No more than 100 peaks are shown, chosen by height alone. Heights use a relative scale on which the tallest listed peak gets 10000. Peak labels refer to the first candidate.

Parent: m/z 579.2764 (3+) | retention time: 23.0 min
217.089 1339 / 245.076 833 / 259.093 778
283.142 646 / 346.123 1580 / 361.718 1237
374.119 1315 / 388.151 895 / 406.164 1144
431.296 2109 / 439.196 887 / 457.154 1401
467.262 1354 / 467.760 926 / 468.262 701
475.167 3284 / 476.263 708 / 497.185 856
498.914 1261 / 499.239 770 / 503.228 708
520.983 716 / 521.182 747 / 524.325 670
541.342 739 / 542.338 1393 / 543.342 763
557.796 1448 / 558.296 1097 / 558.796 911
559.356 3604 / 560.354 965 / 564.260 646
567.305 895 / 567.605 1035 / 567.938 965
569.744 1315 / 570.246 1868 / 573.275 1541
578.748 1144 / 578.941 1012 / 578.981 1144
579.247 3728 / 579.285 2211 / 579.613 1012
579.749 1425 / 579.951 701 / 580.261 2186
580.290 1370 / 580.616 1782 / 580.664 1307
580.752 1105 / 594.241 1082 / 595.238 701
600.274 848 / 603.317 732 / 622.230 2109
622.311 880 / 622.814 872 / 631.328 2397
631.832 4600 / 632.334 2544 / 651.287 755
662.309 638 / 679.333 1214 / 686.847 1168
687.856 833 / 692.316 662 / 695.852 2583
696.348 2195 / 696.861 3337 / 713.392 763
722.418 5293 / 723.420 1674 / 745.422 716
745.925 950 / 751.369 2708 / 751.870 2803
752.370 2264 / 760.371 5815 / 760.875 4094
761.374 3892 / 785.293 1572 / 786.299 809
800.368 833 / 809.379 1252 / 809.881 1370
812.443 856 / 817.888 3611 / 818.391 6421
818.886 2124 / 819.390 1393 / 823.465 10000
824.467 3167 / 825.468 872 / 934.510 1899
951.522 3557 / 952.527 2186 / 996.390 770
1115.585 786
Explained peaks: int(DE) 245.076, int(EE) 259.093, b(3)+ 346.123, y(6)++ 361.718, int(DEE) 374.119, y(4)+ 431.296, int(FYQ) 439.196, b(4)-H2O+ 457.154, y(8)-H2O++ 467.262, y(8)-H2O++ isotope 467.760, y(8)-H2O++ 2nd isotope 468.262, b(4)+ 475.167, y(8)++ 476.263, int(DEEF) 521.182, y(9)++ 557.796, y(9)++ isotope 558.296, y(9)++ 2nd isotope 558.796, y(5)+ 559.356, y(5)+ isotope 560.354, prec-H2O+++ 573.275, a(5)+ 594.241, b(5)+ 622.230, y(10)++ 631.328, y(11)-H2O++ 686.847, y(11)++ 695.852, y(11)++ isotope 696.348, y(6)+ 722.418, y(6)+ isotope 723.420, y(12)-H2O++ 751.369, y(12)-NH3++ 751.870, y(12)-NH3++ isotope 752.370, y(12)++ 760.371, y(12)++ isotope 760.875, y(12)++ 2nd isotope 761.374, b(6)+ 785.293, b(6)+ isotope 786.299, y(13)-NH3++ 809.379, y(13)-NH3++ isotope 809.881, y(13)++ 817.888, y(13)++ isotope 818.391, y(13)++ 2nd isotope 818.886, y(13)++ 3rd isotope 819.390, y(7)+ 823.465, y(7)+ isotope 824.467, y(7)+ 2nd isotope 825.468, y(8)+ 951.522, y(8)+ isotope 952.527, b(8)-H2O+ 996.390
Best hit: TDEEFYQTYQVGKK
Match confidence: 0.99
Other candidates: none
PTMs: none
Chemical formula: C78H114N18O27
Error: -1.6 ppm
Matched intensity: 62%
Neutral mass: 1734.807 Da
Order taken from the database: V11-K14

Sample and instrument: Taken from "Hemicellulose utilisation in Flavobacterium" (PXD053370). The biological source of the sample is Flavobacterium sp. F52. The sample: strain: DSM2064 (UW101); material: whole cells; medium: minimal A medium with xyloglucan. Protein cleavage by trypsin. Note that the instrument was Orbitrap Fusion.